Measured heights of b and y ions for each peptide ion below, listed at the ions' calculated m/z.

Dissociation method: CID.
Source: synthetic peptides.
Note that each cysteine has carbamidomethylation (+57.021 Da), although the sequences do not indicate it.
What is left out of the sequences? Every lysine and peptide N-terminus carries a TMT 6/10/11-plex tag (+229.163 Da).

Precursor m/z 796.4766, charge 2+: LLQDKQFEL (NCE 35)
[
343.254   13 b1
456.338   12 b2
528.845   9 b5^2
584.397   9 b3
592.874   22 b6^2
625.353   1 y8^2
666.408   39 b7^2
699.424   71 b4
730.929   100 b8^2
893.529   58 y5
1008.556   11 y6
1056.682   2 b5
1136.615   12 y7
1184.740   2 b6
1249.699   17 y8
]

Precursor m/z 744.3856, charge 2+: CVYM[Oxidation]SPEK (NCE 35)
[
376.276   67 y1
390.201   67 b1
489.269   67 b2
602.371   100 y3
652.333   67 b3
689.403   67 y4
999.502   33 y6
]

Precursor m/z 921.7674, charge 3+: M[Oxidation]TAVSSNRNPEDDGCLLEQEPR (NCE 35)
[
272.172   8 y2
529.273   17 y4
716.856   8 b11^2
774.370   67 b12^2
831.883   75 b13^2
1101.536   100 y9
1118.015   17 b18^2
1143.524   17 y20^2
1194.048   17 y21^2
1216.563   67 y10
1246.565   58 b20^2
]

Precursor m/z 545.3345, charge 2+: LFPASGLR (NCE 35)
[
175.119   19 y1
300.677   1 y6^2
343.254   64 b1
345.224   3 y3
432.257   5 y4
490.323   77 b2
503.294   4 y5
587.375   2 b3
600.346   83 y6
658.413   28 b4
745.445   17 b5
747.415   100 y7
802.466   52 b6
915.550   41 b7
]

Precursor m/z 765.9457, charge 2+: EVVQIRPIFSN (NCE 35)
[
359.213   52 b1
458.281   46 b2
487.775   1 y8^2
557.350   42 b3
577.298   1 y5
656.403   3 b9^2
685.408   96 b4
699.919   6 b10^2
733.399   100 y6
798.492   90 b5
846.483   29 y7
974.542   43 y8
1073.610   53 y9
1172.679   42 y10
]

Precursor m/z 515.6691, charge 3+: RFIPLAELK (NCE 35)
[
188.642   1 y1^2
193.639   5 b1^2
245.184   3 y2^2
267.173   9 b2^2
309.705   13 y3^2
323.716   11 b3^2
345.223   1 y4^2
372.242   43 b4^2
376.276   98 y1
386.271   9 b1
401.765   4 y5^2
428.784   59 b5^2
450.292   36 y6^2
464.303   55 b6^2
489.360   81 y2
506.834   4 y7^2
528.824   100 b7^2
533.340   2 b2
585.366   50 b8^2
618.402   58 y3
646.424   18 b3
689.440   56 y4
743.477   2 b4
802.524   8 y5
856.561   16 b5
899.576   13 y6
927.598   9 b6
1012.660   2 y7
1056.640   11 b7
]

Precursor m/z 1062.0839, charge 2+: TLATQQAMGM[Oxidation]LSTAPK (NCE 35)
[
376.276   16 y1
444.302   5 b2
473.328   100 y2
515.339   16 b3
544.366   16 y3
616.387   11 b4
645.413   5 y4
732.445   16 y5
744.445   16 b5
845.529   16 y6
872.504   21 b6
943.541   26 b7
1049.586   5 y8
1074.582   16 b8
1131.603   11 b9
1180.627   11 y9
1251.664   16 y10
1278.638   11 b10
1379.722   5 y11
1391.722   11 b11
1579.802   5 b13
1650.839   37 b14
]

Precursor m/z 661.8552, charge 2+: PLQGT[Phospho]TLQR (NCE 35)
[
303.178   13 y2
416.262   15 y3
440.307   17 b2
442.205   2 y7^2
498.747   4 y8^2
517.309   100 y4
568.366   46 b3
625.387   11 b4
698.323   2 y5
755.345   9 y6
806.401   2 b5
907.449   1 b6
996.487   8 y8
1020.533   11 b7
1148.591   17 b8
]

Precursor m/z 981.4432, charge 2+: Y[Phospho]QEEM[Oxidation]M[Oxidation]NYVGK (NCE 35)
[
376.276   25 y1
433.297   100 y2
473.200   20 b1
532.366   45 y3
601.258   18 b2
695.429   32 y4
730.301   46 b3
809.472   32 y5
859.344   69 b4
956.507   13 y6
1006.379   16 b5
1103.543   20 y7
1153.414   11 b6
1232.585   18 y8
1267.457   12 b7
1361.628   9 y9
1430.521   17 b8
1489.686   8 y10
1529.589   41 b9
1586.611   10 b10
]

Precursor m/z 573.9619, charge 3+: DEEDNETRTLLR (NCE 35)
[
175.119   7 y1
288.203   3 y2
329.722   1 y5^2
345.197   9 b1
380.245   86 y6^2
401.287   4 y3
444.767   2 y7^2
474.240   11 b2
501.788   100 y8^2
502.335   95 y4
559.302   15 y9^2
603.282   16 b3
609.775   5 b8^2
623.823   12 y10^2
660.299   7 b9^2
688.344   19 y11^2
716.841   16 b10^2
718.309   83 b4
759.484   11 y6
773.383   58 b11^2
832.352   7 b5
961.395   22 b6
]

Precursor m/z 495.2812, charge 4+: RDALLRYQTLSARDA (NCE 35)
[
193.639   2 b1^2
251.153   10 b2^2
286.671   1 b3^2
318.873   2 b6^3
343.213   1 b4^2
399.755   1 b5^2
415.914   1 b8^3
432.220   3 y4
469.597   9 y12^3
477.806   100 b6^2
487.291   1 b10^3
516.302   4 b11^3
519.252   14 y5
539.981   4 b12^3
559.338   5 b7^2
632.336   4 y6
647.349   5 y11^2
703.891   6 y12^2
730.433   2 b10^2
733.384   3 y7
739.410   16 y13^2
796.923   1 y14^2
]

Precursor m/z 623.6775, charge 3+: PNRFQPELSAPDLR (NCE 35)
[
288.203   56 y2
436.751   2 b5^2
549.798   5 b7^2
606.340   5 b8^2
649.856   5 b9^2
685.375   8 b10^2
791.415   100 b12^2
847.957   3 b13^2
872.494   3 b5
]